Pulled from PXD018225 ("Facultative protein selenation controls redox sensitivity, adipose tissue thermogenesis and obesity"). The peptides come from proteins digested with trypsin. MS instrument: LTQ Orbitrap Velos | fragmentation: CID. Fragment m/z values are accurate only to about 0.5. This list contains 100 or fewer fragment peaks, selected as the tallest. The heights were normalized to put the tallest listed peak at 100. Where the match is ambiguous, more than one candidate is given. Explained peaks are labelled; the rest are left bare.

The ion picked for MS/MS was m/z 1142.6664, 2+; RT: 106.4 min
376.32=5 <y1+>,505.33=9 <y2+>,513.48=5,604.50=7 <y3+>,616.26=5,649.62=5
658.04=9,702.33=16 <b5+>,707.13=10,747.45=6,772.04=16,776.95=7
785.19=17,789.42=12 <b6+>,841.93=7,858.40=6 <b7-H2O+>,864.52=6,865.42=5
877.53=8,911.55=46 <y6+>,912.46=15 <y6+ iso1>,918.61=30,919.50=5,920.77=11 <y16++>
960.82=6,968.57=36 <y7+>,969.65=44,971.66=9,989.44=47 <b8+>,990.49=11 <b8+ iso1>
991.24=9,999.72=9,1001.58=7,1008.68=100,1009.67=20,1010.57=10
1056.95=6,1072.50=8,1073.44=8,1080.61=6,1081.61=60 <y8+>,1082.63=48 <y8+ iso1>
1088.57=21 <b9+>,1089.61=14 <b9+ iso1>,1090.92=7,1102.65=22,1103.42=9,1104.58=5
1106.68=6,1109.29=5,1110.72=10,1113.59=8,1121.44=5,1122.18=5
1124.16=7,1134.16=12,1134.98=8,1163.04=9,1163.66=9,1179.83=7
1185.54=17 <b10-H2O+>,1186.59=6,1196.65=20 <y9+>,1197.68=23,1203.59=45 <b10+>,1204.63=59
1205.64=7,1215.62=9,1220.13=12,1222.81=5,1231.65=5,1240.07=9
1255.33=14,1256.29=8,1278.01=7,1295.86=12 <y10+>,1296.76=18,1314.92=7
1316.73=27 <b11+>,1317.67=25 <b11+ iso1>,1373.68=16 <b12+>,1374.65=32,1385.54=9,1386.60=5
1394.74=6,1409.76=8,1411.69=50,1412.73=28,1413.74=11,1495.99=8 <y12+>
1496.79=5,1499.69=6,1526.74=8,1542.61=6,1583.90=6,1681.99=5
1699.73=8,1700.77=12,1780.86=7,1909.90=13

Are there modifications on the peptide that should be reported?
Yes, it is modified: a TMT 6/10/11-plex tag on the N-terminus and a TMT 6/10/11-plex tag on K18.

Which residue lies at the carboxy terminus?
Lysine, symbol K.

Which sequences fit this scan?
1. (tmt)-NTSGLSSLVDLGPPLVEK(tmt): near certain, 99%